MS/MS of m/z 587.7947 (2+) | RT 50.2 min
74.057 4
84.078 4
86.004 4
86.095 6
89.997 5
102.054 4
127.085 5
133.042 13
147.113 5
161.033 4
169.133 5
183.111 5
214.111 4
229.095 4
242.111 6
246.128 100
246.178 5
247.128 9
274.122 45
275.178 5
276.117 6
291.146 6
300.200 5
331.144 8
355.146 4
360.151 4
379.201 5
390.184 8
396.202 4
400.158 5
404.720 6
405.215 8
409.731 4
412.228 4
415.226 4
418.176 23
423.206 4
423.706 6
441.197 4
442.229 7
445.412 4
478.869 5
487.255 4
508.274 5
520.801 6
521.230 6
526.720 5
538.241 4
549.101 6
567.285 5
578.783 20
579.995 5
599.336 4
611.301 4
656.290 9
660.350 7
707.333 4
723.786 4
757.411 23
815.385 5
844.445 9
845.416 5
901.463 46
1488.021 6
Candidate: C(+57.02)IGSPVADEVK
Match probability: 0.99
Modified residues: carbamidomethylation on C1; Bond coverage: 6 of 10; Protein: (2Fe-2S)-binding protein (fdx, I3R8W4); Residues: 103-113; Observed mass: 1173.575 Da; Termini: one end was not made by the enzyme
Fragment ions: immonium L/I 86.095, immonium E 102.054, a1 133.042, y1 147.113, int GSP 242.111, a2 246.128, y2 246.178, b2 274.122, b3 331.144, a4 390.184, b4 418.176, y9-H2O++ 442.229, precursor-H2O++ 578.783, int PVADEV 611.301, y6 660.350, y7 757.411, y8 844.445, y9 901.463

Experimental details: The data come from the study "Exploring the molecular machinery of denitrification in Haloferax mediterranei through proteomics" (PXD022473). Material from Haloferax mediterranei ATCC 33500 was analysed. Experimental condition: strain: R-4 (ATCC 33500); material: membrane fraction (detergent micelles); genotype: wild type; treatment: anaerobic with 50 mM nitrate (denitrifying); time: 6 days anaerobic incubation; medium: 20% salt water with 0.5% yeast extract; extract: Triton X-100 solubilised membrane proteins; method: reversed-phase peptide LC, positive ESI QTOF, Auto MS/MS. The digestion used trypsin. Precursor fragmentation: CID.